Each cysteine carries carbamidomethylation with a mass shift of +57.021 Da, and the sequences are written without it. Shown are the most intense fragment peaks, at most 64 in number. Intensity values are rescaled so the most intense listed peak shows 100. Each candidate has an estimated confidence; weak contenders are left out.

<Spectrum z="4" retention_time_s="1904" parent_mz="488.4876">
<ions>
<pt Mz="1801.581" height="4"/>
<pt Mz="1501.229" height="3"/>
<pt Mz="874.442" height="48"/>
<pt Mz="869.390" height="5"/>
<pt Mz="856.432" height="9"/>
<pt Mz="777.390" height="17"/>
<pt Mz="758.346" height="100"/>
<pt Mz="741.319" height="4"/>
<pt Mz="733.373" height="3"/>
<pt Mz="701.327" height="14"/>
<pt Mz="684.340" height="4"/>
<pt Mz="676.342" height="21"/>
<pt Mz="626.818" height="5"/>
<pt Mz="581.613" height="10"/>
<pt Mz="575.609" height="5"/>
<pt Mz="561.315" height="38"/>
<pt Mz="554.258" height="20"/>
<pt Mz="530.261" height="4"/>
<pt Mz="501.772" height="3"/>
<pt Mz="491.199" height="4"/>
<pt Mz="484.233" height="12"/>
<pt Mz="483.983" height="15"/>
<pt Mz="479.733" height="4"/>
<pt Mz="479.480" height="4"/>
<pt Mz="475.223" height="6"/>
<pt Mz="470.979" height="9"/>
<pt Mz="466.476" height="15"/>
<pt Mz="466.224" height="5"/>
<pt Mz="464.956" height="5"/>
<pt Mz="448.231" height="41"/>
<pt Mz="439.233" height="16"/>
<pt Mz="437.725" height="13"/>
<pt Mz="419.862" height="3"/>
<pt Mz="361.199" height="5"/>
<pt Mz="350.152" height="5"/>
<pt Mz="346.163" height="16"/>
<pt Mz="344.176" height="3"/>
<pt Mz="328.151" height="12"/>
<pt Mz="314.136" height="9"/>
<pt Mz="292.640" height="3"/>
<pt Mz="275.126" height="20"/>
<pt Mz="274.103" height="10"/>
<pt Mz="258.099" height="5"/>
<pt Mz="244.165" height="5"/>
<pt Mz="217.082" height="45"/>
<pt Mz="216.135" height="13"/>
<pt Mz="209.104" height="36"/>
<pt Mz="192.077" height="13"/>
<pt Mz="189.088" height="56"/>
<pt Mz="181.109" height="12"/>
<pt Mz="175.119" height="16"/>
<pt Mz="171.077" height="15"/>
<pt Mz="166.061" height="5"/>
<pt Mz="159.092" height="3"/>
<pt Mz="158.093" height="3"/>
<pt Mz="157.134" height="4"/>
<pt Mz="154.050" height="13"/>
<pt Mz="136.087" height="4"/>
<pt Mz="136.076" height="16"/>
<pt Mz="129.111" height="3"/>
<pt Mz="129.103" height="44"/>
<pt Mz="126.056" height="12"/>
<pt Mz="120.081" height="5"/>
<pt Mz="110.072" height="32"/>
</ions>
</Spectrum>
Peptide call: AHHHTDYSKPTDISWR [firm, 99%]
PTMs: none
Calculated mass: 1949.9133 Da
Mass error: +4.1 ppm
Taxon: Homo sapiens
Observed mass: 1949.921 Da
Order taken from the database: A1-H2, H4-T5, Y7-S8
Marked peaks: 110.07 imm H | 136.08 imm Y | 158.09 y1-NH3+ | 159.09 imm W | 175.12 y1+ | 181.11 a2+ | 189.09 TD-CO internal | 209.10 b2+ | 216.14 SK internal | 217.08 TD internal | 275.13 HH internal | 292.64 b5++ | 314.14 PTD internal | 328.15 b3-H2O+ | 344.18 y2-NH3+ | 346.16 b3+ | 350.15 b6++ | 361.20 y2+ | 437.73 y7++ | 448.23 y3+ | 483.98 precursor-H2O++++ | 484.23 precursor-NH3++++ | 491.20 HHTD internal | 501.77 y8++ | 561.32 y4+ | 581.61 y14+++ | 626.82 y10++ | 676.34 y5+ | 684.34 y11++ | 777.39 y6+ | 856.43 y7-H2O+ | 874.44 y7+

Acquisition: The sample was taken from Homo sapiens. Fragmented using HCD.